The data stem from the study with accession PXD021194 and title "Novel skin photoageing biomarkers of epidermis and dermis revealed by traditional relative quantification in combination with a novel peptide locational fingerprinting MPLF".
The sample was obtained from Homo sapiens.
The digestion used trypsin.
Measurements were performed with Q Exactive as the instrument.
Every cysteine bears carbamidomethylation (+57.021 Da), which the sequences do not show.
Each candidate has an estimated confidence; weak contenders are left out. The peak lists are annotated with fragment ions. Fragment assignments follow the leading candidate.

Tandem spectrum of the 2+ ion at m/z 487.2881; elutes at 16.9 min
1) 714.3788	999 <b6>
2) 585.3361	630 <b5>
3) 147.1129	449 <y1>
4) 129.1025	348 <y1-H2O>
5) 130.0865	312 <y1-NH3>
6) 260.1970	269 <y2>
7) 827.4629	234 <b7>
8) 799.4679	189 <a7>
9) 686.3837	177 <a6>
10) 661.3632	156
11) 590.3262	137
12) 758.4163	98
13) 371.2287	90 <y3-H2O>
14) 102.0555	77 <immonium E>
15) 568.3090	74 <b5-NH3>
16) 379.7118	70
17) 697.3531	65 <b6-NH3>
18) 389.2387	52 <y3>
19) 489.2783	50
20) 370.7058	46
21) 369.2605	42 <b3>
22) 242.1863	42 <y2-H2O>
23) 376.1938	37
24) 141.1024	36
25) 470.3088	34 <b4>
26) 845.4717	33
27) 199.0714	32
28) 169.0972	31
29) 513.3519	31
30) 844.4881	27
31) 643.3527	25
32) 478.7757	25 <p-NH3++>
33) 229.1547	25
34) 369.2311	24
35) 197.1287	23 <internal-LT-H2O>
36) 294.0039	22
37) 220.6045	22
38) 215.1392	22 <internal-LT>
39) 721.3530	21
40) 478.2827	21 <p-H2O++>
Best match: RVLTDELK (0.99)
Calculated monoisotopic mass: 972.5604 Da
Precursor error: +1.3 ppm
Matched intensity: 82%
Bonds covered: 5 of 7
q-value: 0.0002
Source protein: Transforming growth factor-beta-induced protein ig-h3 (TGFBI, Q15582)
Protein positions: 179-186
Taxon: Homo sapiens